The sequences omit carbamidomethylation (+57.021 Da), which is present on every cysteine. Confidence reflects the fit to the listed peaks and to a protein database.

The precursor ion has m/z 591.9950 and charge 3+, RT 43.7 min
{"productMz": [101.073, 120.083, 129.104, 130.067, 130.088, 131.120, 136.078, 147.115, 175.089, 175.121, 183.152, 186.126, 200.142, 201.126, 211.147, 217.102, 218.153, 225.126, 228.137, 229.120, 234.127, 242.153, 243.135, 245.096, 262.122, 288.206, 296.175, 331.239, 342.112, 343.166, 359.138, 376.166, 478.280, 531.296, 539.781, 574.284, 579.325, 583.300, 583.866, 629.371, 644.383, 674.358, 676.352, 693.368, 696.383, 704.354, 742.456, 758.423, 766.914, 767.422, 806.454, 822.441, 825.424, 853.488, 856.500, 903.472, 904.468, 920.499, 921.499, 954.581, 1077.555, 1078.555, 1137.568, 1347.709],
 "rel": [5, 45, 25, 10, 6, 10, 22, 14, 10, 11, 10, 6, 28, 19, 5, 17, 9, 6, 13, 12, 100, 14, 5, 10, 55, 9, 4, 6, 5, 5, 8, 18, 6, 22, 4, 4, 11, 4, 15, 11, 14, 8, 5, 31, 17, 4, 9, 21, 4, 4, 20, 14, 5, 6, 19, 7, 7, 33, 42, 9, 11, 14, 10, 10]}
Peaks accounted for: 175.121 is y1, 288.206 is y2, 531.296 is y4, 644.383 is y5, 758.423 is y6, 921.499 is y7, 1137.568 is y9, 1347.709 is y11, 674.358 is y11(2+), 766.914 is y13(2+), 242.153 is b2, 853.488 is b8, 903.472 is y7-H2O, 904.468 is y7-NH3, 822.441 is y14-NH3(2+), 225.126 is b2-NH3, 101.073 is imm(Q), 136.078 is imm(Y), 767.422 is y13(2+) iso1
Candidate peptides:
  IQGKPISEYNLNELR [secure]
Elemental formula: C78H128N22O25
Calculated mass: 1772.9421 Da
Error: +11.9 ppm
Intensity explained: 26%
Cleavages seen: 9 of 14
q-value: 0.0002
From protein: ABC-type quaternary amine transporter (RAK27_00115, A0AAW9JN92)
Protein positions: 61-75
Protein's organism: Carnobacterium maltaromaticum
Observed mass: 1772.963 Da
Residues whose order the peaks leave open: I1-Q2, G3-K4, P5-I6, S7-E8, N12-E13
Further peaks fit a co-eluting peptide: NFNINTM[Oxidation]LAK (2+), giving 147.115 is y1, 218.153 is y2, 262.122 is b2, 331.239 is y3, 376.166 is b3, 579.325 is y5, 693.368 is y6, 806.454 is y7, 920.499 is y8

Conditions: Recorded for this sample: material: bacterial cells; medium: meat simulation medium; time: exponential growth phase. The protease used was trypsin. Instrument: Q Exactive HF-X, HCD.